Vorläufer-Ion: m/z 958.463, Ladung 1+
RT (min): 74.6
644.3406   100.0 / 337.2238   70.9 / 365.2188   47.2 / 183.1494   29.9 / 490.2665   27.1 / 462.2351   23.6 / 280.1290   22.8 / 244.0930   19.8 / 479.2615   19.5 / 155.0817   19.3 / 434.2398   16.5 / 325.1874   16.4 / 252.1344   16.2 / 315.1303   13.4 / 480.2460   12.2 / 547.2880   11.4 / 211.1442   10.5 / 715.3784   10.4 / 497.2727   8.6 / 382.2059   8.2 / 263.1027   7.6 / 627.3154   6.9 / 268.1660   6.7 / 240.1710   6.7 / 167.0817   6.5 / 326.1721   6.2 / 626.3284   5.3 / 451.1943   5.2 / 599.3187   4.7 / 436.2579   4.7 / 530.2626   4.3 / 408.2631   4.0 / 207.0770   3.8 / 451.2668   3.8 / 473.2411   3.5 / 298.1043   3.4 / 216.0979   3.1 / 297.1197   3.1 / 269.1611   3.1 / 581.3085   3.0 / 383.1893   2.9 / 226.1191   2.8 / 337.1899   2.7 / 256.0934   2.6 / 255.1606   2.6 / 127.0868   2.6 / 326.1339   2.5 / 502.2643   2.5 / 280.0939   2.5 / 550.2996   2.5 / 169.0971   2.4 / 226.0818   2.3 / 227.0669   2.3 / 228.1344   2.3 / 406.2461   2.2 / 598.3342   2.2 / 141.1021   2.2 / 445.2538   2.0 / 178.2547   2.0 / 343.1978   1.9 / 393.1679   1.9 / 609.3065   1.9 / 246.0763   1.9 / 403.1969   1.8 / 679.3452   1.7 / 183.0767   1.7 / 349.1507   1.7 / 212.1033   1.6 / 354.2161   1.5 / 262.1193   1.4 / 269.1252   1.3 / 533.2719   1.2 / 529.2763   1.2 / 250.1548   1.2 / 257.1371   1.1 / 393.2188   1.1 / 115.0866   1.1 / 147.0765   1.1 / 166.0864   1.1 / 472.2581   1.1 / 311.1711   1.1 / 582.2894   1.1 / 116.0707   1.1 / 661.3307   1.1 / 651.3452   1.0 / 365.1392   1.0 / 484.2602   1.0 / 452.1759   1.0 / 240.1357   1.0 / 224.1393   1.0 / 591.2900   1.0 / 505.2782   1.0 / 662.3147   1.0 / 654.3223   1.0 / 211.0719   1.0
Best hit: NEAPGPINF (confidence 99%)
Intensity explained: 51% | Bonds covered: 6 of 8 | Residues the ladder does not order: N1-E2, P6-I7
Peak annotations: y(1) (166.0864), a(2) (216.0979), internal-APG (226.1191), b(2) (244.0930), internal-PGP (252.1344), y(2)-H2O (262.1193), internal-GPI (268.1660), y(2) (280.1290), b(3) (315.1303), internal-PIN (325.1874), internal-PGPI (365.2188), internal-GPIN (382.2059), b(5)-H2O (451.1943), b(5)-NH3 (452.1759), y(4)-H2O (472.2581), y(4)-NH3 (473.2411), internal-PGPIN (479.2615), y(4) (490.2665), y(5)-NH3 (530.2626), y(5) (547.2880), y(6)-NH3 (627.3154), y(6) (644.3406), a(7) (651.3452), b(7)-H2O (661.3307), b(7)-NH3 (662.3147), b(7) (679.3452), y(7) (715.3784)

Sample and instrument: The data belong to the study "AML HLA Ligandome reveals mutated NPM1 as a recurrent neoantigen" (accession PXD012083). Sample origin: Homo sapiens. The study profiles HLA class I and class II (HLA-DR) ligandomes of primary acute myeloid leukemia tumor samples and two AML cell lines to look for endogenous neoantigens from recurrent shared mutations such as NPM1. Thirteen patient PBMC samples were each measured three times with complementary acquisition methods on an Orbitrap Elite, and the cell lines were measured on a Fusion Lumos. Conditions of this sample: clinical group: acute myeloid leukemia; extract: HLA-bound peptides (immunoprecipitation). The peptides were measured without protease digestion. Fragmentation | HCD.